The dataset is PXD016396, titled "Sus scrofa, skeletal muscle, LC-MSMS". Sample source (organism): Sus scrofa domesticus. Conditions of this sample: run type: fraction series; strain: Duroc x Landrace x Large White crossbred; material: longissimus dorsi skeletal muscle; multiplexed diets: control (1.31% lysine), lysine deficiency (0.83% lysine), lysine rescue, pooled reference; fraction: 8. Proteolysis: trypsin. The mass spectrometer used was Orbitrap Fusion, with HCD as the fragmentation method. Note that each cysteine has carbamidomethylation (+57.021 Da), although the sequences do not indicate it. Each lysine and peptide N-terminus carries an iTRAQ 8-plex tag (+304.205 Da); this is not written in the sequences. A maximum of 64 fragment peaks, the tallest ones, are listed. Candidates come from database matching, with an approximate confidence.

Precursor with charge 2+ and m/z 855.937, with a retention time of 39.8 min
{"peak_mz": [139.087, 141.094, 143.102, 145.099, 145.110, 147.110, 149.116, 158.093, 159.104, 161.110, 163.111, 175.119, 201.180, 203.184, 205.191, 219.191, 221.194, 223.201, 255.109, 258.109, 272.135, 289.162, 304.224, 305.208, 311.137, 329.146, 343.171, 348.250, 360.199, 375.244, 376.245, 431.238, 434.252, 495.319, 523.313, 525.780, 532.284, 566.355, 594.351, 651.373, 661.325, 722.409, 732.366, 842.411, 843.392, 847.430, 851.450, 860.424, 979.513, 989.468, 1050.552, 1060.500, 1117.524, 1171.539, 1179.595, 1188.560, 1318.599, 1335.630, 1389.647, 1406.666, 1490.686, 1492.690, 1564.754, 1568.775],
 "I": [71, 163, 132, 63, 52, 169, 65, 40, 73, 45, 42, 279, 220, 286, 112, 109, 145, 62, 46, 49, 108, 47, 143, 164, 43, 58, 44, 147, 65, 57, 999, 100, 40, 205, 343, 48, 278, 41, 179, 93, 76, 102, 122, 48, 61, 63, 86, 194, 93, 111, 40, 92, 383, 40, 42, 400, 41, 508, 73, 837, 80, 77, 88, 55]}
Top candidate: AFAGAEQAETAANR
Probability: 0.99
Modified residues: only the fixed ones; Chemical formula: C65[13C]7H115N22[15N]O25; Theoretical neutral mass: 1709.8640 Da; Explained intensity: 62%; Bond coverage: 13 of 13; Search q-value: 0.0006; Observed mass: 1709.859 Da; Cleavage: one end was not made by the enzyme
Marked peaks: y1-NH3 158.093, y1 175.119, EQ internal 258.109, y2-NH3 272.135, y2 289.162, AEQ-H2O internal 311.137, AEQ internal 329.146, y3-NH3 343.171, a1 348.250, y3 360.199, b1 376.245, y4 431.238, a2 495.319, b2 523.313, y5 532.284, a3 566.355, b3 594.351, b4 651.373, y6 661.325, b5 722.409, y7 732.366, y8-H2O 842.411, y8-NH3 843.392, prec-NH3++ 847.430, b6 851.450, y8 860.424, b7 979.513, y9 989.468, b8 1050.552, y10 1060.500, y11 1117.524, y12-NH3 1171.539, b9 1179.595, y12 1188.560, y13-NH3 1318.599, y13 1335.630